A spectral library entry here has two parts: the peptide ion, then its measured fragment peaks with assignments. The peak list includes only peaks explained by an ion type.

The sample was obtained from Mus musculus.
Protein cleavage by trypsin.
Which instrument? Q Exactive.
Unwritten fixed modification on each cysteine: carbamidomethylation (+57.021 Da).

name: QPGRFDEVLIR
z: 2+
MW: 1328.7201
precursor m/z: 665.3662
112.087: 0.02 <R-17 immonium>
158.092: 0.03 <y1-17>
175.119: 0.34 <y1>
208.108: 0.05 <b2-18>
209.091: 0.02 <b2-17>
271.176: 0.06 <y2-17>
288.201: 0.03 <y2>
384.261: 0.01 <y3-17>
401.287: 0.04 <y3>
422.217: 0.01 <b4-17>
456.221: 0.01 <b8-18^2>
500.353: 0.09 <y4>
512.762: 0.03 <b9-18^2>
552.813: 0.05 <y9^2>
569.306: 0.01 <b10-18^2>
601.336: 0.04 <y10^2>
629.400: 0.12 <y5>
656.361: 0.61 <prec-18^2>
656.857: 1.00 <prec-17^2>
683.321: 0.04 <b6-18>
684.314: 0.04 <b6-17>
701.338: 0.07 <b6>
744.420: 0.06 <y6>
813.347: 0.05 <b7-17>
830.375: 0.04 <b7>
891.493: 0.07 <y7>
912.422: 0.02 <b8-17>
929.443: 0.04 <b8>
1025.510: 0.05 <b9-17>
1042.530: 0.05 <b9>
1087.599: 0.02 <y9-17>
1127.621: 0.03 <a10>
1138.579: 0.03 <b10-17>
1155.615: 0.05 <b10>
Confidence in the match: high, 99%

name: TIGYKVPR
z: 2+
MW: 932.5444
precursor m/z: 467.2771
112.087: 0.07 <R-17 immonium>
136.076: 0.12 <Y immonium>
143.118: 0.12 <internal IG-28>
158.092: 0.04 <y1-17>
171.113: 0.04 <internal IG>
175.119: 0.25 <y1>
187.144: 1.00 <a2>
197.128: 0.07 <b2-18>
215.139: 0.16 <b2>
244.165: 0.04 <a3>
250.169: 0.04 <y4^2>
255.145: 0.11 <y2-17>
272.171: 0.17 <y2>
360.213: 0.18 <y6^2>
371.240: 0.12 <y3>
416.756: 0.08 <y7^2>
448.256: 0.06 <internal GYKV>
499.336: 0.16 <y4>
Confidence in the match: high, 99%

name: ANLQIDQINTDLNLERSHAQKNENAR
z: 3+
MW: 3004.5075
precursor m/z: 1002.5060
101.071: 0.08 <Q immonium>
158.092: 0.04 <a2>
169.061: 0.11 <b2-17>
175.119: 0.08 <y1>
186.087: 1.00 <b2>
214.155: 0.09 <internal LQ-28>
228.134: 0.05 <internal NL>
242.149: 0.38 <internal LQ>
271.176: 0.09 <a3>
282.144: 0.05 <b3-17>
299.171: 0.59 <b3>
356.192: 0.08 <internal NLQ>
357.175: 0.08 <internal QID>
360.198: 0.06 <y3>
399.233: 0.04 <a4>
410.203: 0.17 <b4-17>
427.229: 0.33 <b4>
470.262: 0.04 <internal LQID>
523.287: 0.09 <b5-17>
540.313: 0.10 <b5>
655.345: 0.04 <b6>
655.836: 0.07 <y11^2>
766.378: 0.04 <b7-17>
833.920: 0.06 <y14^2>
890.463: 0.34 <y15^2>
930.471: 0.06 <y8>
947.975: 0.09 <y16^2>
996.834: 0.05 <prec-17^3>
998.501: 0.12 <y17^2>
1047.008: 0.10 <y18-17^2>
1055.521: 0.58 <y18^2>
1103.552: 0.05 <y19-17^2>
1112.067: 0.34 <y19^2>
1167.586: 0.20 <y20-17^2>
1176.099: 0.35 <y20^2>
1224.611: 0.05 <y21-18^2>
1225.099: 0.17 <y21-17^2>
1233.607: 1.00 <y21^2>
1281.639: 0.09 <y22-17^2>
1290.149: 0.64 <y22^2>
1345.670: 0.12 <y23-17^2>
1354.180: 0.20 <y23^2>
Confidence in the match: high, 99%